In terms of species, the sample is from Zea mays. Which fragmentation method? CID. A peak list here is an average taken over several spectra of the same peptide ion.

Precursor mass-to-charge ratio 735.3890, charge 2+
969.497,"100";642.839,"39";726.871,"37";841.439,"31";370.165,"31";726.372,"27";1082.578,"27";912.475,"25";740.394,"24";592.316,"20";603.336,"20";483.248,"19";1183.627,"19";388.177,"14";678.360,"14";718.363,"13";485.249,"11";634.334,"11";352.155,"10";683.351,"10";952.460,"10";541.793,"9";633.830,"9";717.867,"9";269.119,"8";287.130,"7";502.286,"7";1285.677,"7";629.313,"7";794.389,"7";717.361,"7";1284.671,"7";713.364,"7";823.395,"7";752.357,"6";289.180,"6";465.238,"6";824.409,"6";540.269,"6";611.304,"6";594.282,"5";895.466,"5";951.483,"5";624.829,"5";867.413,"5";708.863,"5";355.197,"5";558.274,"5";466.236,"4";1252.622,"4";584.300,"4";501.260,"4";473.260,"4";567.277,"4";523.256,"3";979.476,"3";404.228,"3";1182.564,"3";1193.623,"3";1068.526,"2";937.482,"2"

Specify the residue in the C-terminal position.
Lysine [K].

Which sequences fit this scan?
- NATTLGATHTVNAAK (99%)

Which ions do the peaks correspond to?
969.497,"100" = y10;642.839,"39" = y13++;726.871,"37" = prec-NH3++;841.439,"31" = y8;370.165,"31" = b4-H2O;726.372,"27" = prec-H2O++;1082.578,"27" = y11;912.475,"25" = y9;740.394,"24" = y7;592.316,"20" = y12++;603.336,"20" = y6;483.248,"19" = b5-H2O;1183.627,"19" = y12;388.177,"14" = b4;678.360,"14" = y14++;718.363,"13" = unassigned;485.249,"11" = y10++;634.334,"11" = y13-H2O++ iso1;352.155,"10" = unassigned;683.351,"10" = unassigned;952.460,"10" = y10-NH3;541.793,"9" = y11++;633.830,"9" = y13-H2O++;717.867,"9" = unassigned;269.119,"8" = b3-H2O;287.130,"7" = b3;502.286,"7" = y5;1285.677,"7" = y13 iso1;629.313,"7" = b7;794.389,"7" = unassigned;717.361,"7" = unassigned;1284.671,"7" = y13;713.364,"7" = unassigned;823.395,"7" = unassigned;752.357,"6" = unassigned;289.180,"6" = y3;465.238,"6" = unassigned;824.409,"6" = y8-NH3;540.269,"6" = b6-H2O;611.304,"6" = b7-H2O;594.282,"5" = unassigned;895.466,"5" = unassigned;951.483,"5" = y10-H2O;624.829,"5" = unassigned;867.413,"5" = b9;708.863,"5" = unassigned;355.197,"5" = unassigned;558.274,"5" = b6;466.236,"4" = unassigned;1252.622,"4" = unassigned;584.300,"4" = unassigned;501.260,"4" = b5;473.260,"4" = a5;567.277,"4" = unassigned;523.256,"3" = unassigned;979.476,"3" = unassigned;404.228,"3" = unassigned;1182.564,"3" = unassigned;1193.623,"3" = unassigned;1068.526,"2" = unassigned;937.482,"2" = unassigned

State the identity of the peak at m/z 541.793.
m/z 541.793 corresponds to y11++, i.e. the last 11 residues (LGATHTVNAAK), charge 2+.